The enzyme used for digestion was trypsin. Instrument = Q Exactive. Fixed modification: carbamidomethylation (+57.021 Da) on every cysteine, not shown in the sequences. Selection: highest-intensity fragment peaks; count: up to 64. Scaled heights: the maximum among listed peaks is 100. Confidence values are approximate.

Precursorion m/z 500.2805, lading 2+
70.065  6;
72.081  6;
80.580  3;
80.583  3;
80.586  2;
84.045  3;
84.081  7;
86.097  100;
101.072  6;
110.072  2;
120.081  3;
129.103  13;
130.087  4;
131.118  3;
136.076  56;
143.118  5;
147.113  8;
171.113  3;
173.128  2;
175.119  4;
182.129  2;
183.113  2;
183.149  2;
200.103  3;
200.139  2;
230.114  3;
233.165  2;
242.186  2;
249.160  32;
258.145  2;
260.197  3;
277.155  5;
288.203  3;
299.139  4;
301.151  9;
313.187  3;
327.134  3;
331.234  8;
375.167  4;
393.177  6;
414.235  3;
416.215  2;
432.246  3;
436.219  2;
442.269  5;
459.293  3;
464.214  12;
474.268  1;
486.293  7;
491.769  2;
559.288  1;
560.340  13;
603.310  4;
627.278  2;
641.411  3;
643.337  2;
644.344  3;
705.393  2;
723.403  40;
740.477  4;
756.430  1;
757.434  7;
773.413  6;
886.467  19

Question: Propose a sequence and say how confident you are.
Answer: IYYTQALK - 99%

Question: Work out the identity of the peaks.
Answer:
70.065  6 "?";
72.081  6 "?";
80.580  3 "?";
80.583  3 "?";
80.586  2 "?";
84.045  3 "Imm-Q-NH3";
84.081  7 "Imm-K-NH3";
86.097  100 "Imm-L/I";
101.072  6 "Imm-Q";
110.072  2 "?";
120.081  3 "?";
129.103  13 "y1-H2O";
130.087  4 "y1-NH3";
131.118  3 "?";
136.076  56 "Imm-Y";
143.118  5 "?";
147.113  8 "y1";
171.113  3 "?";
173.128  2 "?";
175.119  4 "?";
182.129  2 "?";
183.113  2 "?";
183.149  2 "?";
200.103  3 "internal-QA";
200.139  2 "?";
230.114  3 "internal-TQ";
233.165  2 "?";
242.186  2 "y2-H2O";
249.160  32 "a2";
258.145  2 "?";
260.197  3 "y2";
277.155  5 "b2";
288.203  3 "?";
299.139  4 "internal-YY-CO";
301.151  9 "internal-TQA";
313.187  3 "internal-QAL";
327.134  3 "internal-YY";
331.234  8 "y3";
375.167  4 "internal-YTQ-H2O";
393.177  6 "internal-YTQ";
414.235  3 "internal-TQAL";
416.215  2 "?";
432.246  3 "?";
436.219  2 "?";
442.269  5 "y4-NH3";
459.293  3 "y4";
464.214  12 "internal-YTQA";
474.268  1 "?";
486.293  7 "?";
491.769  2 "prec-NH3++";
559.288  1 "?";
560.340  13 "y5";
603.310  4 "?";
627.278  2 "?";
641.411  3 "?";
643.337  2 "?";
644.344  3 "?";
705.393  2 "y6-H2O";
723.403  40 "y6";
740.477  4 "?";
756.430  1 "?";
757.434  7 "?";
773.413  6 "?";
886.467  19 "y7"

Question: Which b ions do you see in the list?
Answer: b2.

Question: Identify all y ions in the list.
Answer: y1, y2, y3, y4, y5, y6 and y7.

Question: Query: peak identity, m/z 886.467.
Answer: m/z 886.467: y7, the last 7 residues (YYTQALK), charge 1+.

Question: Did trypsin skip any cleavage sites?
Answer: No missed sites.